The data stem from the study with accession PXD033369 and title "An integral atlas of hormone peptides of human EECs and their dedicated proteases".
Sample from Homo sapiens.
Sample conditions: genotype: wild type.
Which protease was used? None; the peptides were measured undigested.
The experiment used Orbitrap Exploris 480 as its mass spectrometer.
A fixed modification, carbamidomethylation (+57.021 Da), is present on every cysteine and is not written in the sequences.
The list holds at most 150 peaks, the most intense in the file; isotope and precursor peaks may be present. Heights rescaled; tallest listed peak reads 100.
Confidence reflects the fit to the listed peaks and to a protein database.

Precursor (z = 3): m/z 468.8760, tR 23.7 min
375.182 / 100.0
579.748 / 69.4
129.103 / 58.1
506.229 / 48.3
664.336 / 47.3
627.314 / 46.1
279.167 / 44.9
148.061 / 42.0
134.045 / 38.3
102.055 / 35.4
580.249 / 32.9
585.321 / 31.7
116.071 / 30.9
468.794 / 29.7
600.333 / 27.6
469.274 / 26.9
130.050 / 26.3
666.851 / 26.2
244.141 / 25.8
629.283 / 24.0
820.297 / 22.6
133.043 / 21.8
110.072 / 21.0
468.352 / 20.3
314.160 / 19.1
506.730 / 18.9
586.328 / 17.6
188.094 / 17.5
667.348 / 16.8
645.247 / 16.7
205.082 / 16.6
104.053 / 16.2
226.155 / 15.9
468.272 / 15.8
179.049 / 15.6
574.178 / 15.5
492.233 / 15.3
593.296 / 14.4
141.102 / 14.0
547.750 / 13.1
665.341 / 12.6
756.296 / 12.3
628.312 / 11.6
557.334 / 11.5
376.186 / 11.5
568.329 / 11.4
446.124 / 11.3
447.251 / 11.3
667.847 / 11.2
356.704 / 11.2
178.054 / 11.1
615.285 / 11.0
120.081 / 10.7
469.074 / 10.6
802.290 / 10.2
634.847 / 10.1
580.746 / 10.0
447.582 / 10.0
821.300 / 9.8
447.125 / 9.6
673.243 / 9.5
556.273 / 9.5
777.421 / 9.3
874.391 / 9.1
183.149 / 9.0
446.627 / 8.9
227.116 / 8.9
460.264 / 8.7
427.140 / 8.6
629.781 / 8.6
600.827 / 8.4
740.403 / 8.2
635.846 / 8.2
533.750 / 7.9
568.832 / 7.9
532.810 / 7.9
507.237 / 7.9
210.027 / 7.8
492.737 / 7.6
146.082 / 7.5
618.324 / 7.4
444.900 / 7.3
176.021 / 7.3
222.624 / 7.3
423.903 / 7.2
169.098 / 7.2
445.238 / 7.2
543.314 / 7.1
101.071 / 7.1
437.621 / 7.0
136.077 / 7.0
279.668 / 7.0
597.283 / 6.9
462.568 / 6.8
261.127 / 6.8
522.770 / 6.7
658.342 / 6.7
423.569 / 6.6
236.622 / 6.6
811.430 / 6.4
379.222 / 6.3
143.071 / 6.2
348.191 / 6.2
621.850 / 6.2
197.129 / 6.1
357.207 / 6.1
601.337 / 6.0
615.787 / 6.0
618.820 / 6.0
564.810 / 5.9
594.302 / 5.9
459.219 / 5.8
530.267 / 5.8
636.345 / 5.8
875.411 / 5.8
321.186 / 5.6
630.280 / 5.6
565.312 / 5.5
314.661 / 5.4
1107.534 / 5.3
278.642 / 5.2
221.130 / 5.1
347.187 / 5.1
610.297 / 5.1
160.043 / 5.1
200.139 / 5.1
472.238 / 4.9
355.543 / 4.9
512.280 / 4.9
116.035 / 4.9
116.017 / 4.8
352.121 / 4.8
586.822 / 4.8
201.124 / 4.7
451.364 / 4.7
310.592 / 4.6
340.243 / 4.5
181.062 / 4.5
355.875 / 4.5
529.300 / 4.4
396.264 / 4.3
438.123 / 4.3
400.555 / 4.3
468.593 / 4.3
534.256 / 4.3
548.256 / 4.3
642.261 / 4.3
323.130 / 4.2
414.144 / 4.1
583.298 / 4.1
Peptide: SRMPICEHM[Oxidation]VE
Chance of being right: 99%
Close rivals: none close
Modifications: oxidation on M9
Calculated mass: 1403.5996 Da
Precursor mass error: +4.7 ppm
Matched intensity: 36%
Backbone bonds with an ion: 8 of 10
Neutral mass: 1403.606 Da
Residues whose order the peaks leave open: S1-R2, C6-E7
Peak labels:
  375.182 b3
  579.748 b9 2+
  506.229 b8 2+
  148.061 y1
  102.055 E immonium
  580.249 b9 2+ iso1
  585.321 b5
  130.050 y1-H2O
  244.141 b2
  629.283 b10 2+
  820.297 y6
  133.043 C(cam) immonium
  110.072 H immonium
  506.730 b8 2+ iso1
  586.328 b5 iso1
  188.094 b3 2+
  104.053 M immonium
  574.178 internal-CEHM[Oxidation]
  756.296 y6-CH4SO
  376.186 b3 iso1
  802.290 y6-H2O
  580.746 b9 2+ iso2
  821.300 y6 iso1
  874.391 b7
  227.116 b2-NH3
  427.140 internal-CEH
  629.781 b10 2+ iso1
  236.622 b4 2+
  630.280 b10 2+ iso2
  347.187 a3
  472.238 b4
  642.261 y5-H2O
  414.144 internal-EHM[Oxidation]
Looks chimeric with: APKSQDLAKIM[Oxidation]AD, 3+, precursor 468.58. Ions: y1 134.045, b2 169.098, y2 205.082, y3 352.121, y5 593.296, b6 627.314, y6 664.336, y7 777.421, b8 811.430, y10 1107.534